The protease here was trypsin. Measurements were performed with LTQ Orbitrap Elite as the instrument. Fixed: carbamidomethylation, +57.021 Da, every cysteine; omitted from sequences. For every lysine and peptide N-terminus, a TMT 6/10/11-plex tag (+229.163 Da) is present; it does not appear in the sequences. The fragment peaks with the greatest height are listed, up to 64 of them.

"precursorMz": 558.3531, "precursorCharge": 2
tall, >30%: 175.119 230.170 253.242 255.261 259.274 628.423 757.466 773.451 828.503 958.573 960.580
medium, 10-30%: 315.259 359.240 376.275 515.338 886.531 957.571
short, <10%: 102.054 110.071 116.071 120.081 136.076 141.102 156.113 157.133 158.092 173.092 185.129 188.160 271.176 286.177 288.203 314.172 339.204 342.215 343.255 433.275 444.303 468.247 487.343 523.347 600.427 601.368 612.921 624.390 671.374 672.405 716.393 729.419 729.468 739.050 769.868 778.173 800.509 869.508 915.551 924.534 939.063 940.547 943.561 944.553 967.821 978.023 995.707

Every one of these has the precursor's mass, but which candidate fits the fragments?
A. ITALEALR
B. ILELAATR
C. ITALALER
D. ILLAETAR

A, peptide ITALEALR. Count the b and y ions that match: 12 for A, 3 for B, 8 for C and 3 for D.

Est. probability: 99%
Identified fragments: 757.466 b5; 230.170 whole tag; 773.451 y7; 175.119 y1; 628.423 b4; 828.503 b6; 515.338 b3; 359.240 y3; 315.259 a1; 729.468 a5; 343.255 b1; 444.303 b2; 672.405 y6; 271.176 y2-17; 102.054 E immonium; 158.092 y1-17; 601.368 y5; 286.177 int TAL; 314.172 int ALE; 800.509 a6; 288.203 y2; 342.215 y3-17; 600.427 a4; 487.343 a3